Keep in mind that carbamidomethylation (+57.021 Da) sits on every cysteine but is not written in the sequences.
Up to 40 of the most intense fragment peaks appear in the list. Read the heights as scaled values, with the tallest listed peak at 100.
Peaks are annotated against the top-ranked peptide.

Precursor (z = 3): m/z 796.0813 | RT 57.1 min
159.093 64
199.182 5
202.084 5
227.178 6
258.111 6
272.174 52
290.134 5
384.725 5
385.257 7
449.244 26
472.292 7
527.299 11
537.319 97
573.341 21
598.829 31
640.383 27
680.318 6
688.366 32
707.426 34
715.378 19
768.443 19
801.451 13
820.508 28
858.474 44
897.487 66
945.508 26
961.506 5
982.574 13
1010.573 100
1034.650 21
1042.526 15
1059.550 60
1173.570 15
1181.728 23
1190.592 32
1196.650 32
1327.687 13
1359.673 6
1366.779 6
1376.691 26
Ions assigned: 1010.573 (b8), 897.487 (b7), 159.093 (Imm-W), 1059.550 (y10), 272.174 (y2), 858.474 (y8), 688.366 (y6), 1196.650 (b9), 1190.592 (y11), 598.829 (b9^2), 640.383 (b5), 945.508 (y9), 449.244 (b7^2), 573.341 (y5), 768.443 (b6), 1173.570 (y11-17), 1042.526 (y10-17), 982.574 (a8), 801.451 (y7), 1327.687 (b10), 527.299 (b4), 472.292 (y4), 385.257 (y3), 258.111 (internal EQ), 227.178 (internal II), 202.084 (internal NS), 384.725 (b6^2), 199.182 (internal II-28)
Top hit: REQIIQEIWMNSGLDTSLPR - 99%
Modified residues: none
Molecular formula: C103H168N30O33S
Calculated mass: 2385.2111 Da
Error: +4.6 ppm
Bond coverage: 15 of 19
Protein: Protein eva-1 homolog C (EVA1C, P58658)
Location: 416-435

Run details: The sample was obtained from Homo sapiens. Enzyme used for proteolysis: trypsin. The spectra were recorded with HCD fragmentation.